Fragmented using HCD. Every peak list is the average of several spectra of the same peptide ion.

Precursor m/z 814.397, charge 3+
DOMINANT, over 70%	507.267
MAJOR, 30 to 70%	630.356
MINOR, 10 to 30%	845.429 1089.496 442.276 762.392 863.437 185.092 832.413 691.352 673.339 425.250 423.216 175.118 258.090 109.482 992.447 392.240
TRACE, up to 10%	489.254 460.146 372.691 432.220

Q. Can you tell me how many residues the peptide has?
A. 21 residues long.

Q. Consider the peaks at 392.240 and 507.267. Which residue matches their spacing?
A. Taking the difference yields 115.027, in agreement with aspartate (D), residue mass 115.027.

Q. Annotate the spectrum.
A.
| m/z | ion |
|---|---|
| 175.118 | y1 |
| 442.276 | y4 |
| 630.356 | y6 |
| 832.413 | y8 |
| 992.447 | y9 |
| 1089.496 | y10 |
| 392.240 | b1 |
| 507.267 | b2 |
| 691.352 | b4 |
| 762.392 | b5 |
| 863.437 | b6 |
| 425.250 | y4-NH3 |
| 489.254 | b2-H2O |
| 673.339 | b4-H2O |
| 845.429 | b6-H2O |
| 185.092 | PS internal |
| 258.090 | PC(cam) internal |
| 460.146 | PC(cam)SD internal |

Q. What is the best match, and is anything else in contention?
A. {"(itraq8)-SDPSATLSSTTPC(cam)SDSTPLGR": 0.99}

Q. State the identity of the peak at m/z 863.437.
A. The peak at m/z 863.437 belongs to b6, i.e. the first 6 residues (SDPSAT), charge 1+.

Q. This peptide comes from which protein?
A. Peptidyl-prolyl cis-trans isomerase CYP28, chloroplastic (CYP28, O65220), residues 58 to 78.

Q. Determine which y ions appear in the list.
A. y1, y4, y6, y8, y9 and y10.